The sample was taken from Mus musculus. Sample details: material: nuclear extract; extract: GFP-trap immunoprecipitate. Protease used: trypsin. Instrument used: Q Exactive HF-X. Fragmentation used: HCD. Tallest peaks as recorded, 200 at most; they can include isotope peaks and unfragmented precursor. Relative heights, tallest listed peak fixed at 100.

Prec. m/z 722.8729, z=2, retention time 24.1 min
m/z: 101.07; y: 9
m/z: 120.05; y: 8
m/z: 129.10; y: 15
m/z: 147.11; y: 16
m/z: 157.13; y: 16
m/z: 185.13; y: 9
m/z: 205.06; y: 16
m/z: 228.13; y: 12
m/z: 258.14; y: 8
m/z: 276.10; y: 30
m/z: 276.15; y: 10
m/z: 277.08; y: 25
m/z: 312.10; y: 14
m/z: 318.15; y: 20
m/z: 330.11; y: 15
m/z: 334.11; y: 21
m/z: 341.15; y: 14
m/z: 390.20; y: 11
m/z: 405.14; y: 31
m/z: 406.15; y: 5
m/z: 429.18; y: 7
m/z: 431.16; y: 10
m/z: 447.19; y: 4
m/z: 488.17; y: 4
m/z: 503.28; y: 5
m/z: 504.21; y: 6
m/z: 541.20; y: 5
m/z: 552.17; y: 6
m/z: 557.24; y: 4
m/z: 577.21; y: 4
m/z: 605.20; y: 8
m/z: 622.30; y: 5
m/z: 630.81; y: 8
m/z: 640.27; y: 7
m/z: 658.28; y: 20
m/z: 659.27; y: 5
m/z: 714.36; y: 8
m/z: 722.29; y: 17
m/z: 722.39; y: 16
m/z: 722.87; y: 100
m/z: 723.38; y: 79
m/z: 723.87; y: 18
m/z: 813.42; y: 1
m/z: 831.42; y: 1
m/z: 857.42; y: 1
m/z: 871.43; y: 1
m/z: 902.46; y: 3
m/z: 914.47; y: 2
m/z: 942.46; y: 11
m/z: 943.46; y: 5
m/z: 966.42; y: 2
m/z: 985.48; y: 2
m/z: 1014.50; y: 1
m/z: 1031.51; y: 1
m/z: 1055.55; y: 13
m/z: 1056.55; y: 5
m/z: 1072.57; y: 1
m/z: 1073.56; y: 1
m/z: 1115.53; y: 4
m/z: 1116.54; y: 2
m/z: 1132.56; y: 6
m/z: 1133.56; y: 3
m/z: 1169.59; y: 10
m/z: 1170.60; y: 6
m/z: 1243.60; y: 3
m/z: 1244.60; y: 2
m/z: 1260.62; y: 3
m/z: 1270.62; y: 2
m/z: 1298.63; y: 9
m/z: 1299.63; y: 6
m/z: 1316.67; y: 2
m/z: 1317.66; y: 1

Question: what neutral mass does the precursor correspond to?
1443.731 Da, the result of (m/z minus 1.00728) times 2.

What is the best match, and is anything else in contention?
{"ALQTERNELNEK": "secure"}

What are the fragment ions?
y1 +K = 147.11, y2 +E = 276.15, y3 +N = 390.20, y4 +L = 503.28, y7 +RNE = 902.46, y8 +E = 1031.51, y9 +T = 1132.56, y10 +Q = 1260.62, y10++ = 630.81, b2 +AL = 185.13, b7 = 813.42, b8 +E = 942.46, b9 +L = 1055.55, b10 +N = 1169.59, b11 +E = 1298.63, y1-H2O = 129.10, y2-H2O = 258.14, y9-NH3 = 1115.53, y10-NH3 = 1243.60, y10-NH3++ = 622.30, a2 = 157.13, a8 = 914.47, precursor-NH3++ = 714.36, precursor++ = 722.87, Q immonium = 101.07, b8 iso1 = 943.46, b9 iso1 = 1056.55, y9-NH3 iso1 = 1116.54, y9 iso1 = 1133.56, b10 iso1 = 1170.60, y10-NH3 iso1 = 1244.60, b11 iso1 = 1299.63